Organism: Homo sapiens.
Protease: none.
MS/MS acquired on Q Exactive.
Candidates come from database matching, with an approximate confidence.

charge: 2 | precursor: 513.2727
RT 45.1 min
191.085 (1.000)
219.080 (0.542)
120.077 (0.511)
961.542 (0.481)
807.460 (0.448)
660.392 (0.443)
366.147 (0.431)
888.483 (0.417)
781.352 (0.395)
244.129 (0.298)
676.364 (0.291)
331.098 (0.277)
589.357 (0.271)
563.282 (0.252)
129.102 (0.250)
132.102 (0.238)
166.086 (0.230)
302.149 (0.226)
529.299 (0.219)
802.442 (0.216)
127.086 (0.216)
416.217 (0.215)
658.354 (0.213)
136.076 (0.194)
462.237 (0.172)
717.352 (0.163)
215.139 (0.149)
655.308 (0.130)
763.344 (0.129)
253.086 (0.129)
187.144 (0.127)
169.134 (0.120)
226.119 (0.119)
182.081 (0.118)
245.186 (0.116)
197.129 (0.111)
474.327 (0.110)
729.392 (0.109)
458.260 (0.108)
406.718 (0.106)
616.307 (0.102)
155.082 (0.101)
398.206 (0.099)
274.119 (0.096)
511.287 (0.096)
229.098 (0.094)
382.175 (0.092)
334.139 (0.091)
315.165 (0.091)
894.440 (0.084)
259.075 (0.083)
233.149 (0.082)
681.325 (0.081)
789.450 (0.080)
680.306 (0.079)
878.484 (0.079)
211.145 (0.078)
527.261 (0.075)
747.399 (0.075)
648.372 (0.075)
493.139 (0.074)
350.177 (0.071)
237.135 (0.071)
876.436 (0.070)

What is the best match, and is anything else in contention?
M(ox)AFADKTLL
How sure: almost certain, 99%
Competing matches: n/a

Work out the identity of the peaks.
132.102 = y1, 155.082 = b2-CH4SO, 191.085 = a2, 219.080 = b2, 245.186 = y2, 302.149 = b3-CH4SO, 315.165 = int. ADK, 334.139 = int. FAD, 366.147 = b3, 382.175 = b7-H2O++, 458.260 = int. DKTL, 462.237 = int. FADK, 474.327 = y4, 589.357 = y5, 616.307 = b6-CH4SO, 660.392 = y6, 680.306 = b6, 717.352 = b7-CH4SO, 763.344 = b7-H2O, 781.352 = b7, 789.450 = y7-H2O, 807.460 = y7, 876.436 = b8-H2O, 894.440 = b8

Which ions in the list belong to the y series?
y1, y2, y4, y5, y6 and y7.

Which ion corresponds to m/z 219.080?
m/z 219.080 is identified as b2, representing the first 2 residues (MA), charge 1+.

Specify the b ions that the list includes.
b2, b3, b6, b7 and b8.